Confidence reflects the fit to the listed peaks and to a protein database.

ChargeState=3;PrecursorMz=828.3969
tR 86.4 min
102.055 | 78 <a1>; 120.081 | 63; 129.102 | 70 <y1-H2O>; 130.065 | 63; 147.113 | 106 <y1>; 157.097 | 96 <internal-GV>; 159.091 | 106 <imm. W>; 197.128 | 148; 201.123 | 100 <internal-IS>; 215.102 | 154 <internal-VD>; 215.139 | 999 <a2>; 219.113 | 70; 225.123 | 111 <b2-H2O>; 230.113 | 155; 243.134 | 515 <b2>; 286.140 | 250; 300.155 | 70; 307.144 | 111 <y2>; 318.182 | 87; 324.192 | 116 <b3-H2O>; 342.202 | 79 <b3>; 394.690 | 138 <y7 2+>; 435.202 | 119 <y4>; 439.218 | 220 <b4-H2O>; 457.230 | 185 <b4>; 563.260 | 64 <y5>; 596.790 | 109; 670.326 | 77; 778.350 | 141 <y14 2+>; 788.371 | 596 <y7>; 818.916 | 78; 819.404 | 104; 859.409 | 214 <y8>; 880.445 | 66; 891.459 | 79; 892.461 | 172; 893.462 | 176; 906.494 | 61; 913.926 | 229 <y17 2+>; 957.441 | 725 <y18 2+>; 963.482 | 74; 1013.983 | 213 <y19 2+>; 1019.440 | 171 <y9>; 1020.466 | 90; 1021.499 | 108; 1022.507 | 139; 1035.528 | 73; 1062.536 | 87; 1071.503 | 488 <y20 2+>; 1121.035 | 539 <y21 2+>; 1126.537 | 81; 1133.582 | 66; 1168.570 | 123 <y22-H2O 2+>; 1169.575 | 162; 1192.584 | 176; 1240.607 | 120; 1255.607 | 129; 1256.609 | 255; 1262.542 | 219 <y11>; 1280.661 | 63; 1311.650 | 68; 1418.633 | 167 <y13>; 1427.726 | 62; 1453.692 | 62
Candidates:
#1 EIVDISGLTHGVGWC[Carbamidomethyl]APQQGAC[Carbamidomethyl]K	high, 99%
Matched intensity: 66%; Bond coverage: 15 of 22; Order not shown by the fragments: E1-I2, G7-T9, G11-V12, G13-W14, P17-Q18, G20-A21

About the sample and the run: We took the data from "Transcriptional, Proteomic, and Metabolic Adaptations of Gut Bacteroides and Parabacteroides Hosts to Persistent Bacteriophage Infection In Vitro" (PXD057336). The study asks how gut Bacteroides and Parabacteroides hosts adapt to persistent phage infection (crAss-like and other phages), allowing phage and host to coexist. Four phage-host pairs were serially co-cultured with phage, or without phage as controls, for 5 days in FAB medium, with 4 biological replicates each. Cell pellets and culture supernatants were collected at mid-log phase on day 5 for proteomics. Cleavage enzyme: trypsin. Measured on Orbitrap Exploris 480 (HCD).